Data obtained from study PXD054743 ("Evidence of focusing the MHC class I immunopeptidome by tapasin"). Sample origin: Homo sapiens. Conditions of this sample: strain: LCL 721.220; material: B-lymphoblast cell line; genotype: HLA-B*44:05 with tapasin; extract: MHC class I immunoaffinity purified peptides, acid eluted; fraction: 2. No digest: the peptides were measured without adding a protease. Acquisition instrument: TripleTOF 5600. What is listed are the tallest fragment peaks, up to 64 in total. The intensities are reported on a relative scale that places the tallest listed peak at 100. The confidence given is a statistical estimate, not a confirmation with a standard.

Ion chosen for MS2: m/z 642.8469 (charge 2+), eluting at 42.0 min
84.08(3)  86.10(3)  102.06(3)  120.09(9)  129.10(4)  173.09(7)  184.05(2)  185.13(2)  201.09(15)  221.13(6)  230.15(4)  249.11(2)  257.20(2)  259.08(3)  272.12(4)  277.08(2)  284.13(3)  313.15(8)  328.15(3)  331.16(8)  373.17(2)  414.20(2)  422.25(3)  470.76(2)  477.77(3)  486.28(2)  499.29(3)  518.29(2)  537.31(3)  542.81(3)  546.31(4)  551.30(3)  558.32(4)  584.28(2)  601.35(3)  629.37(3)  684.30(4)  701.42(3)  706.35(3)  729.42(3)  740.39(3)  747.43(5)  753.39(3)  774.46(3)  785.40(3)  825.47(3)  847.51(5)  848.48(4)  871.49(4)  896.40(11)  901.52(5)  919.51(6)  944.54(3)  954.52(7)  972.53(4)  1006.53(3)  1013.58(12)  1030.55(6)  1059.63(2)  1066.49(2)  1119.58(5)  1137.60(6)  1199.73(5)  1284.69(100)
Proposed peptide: AEATKKEITFF
Posterior probability: 0.99
Runners-up: none in contention
Modified residues: none | Elemental formula: C60H93N13O18 | Calculated mass: 1283.6762 Da | Precursor error: +2.4 ppm | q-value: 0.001 | Taxon: Homo sapiens | Precursor neutral mass: 1283.679 Da | Order not shown by the fragments: A1-E2, E7-I8
Matched peaks: 84.08: imm. K-NH3, 86.10: imm. L/I, 102.06: imm. E, 173.09: a2, 201.09: b2, 313.15: y2, 373.17: b4, 414.20: y3, 477.77: b9-H2O(2+), 542.81: y9(2+), 551.30: b10-H2O(2+), 629.37: b6, 740.39: b7-H2O, 871.49: b8, 944.54: a9, 954.52: b9-H2O, 972.53: b9, 1013.58: y8, 1284.69: precursor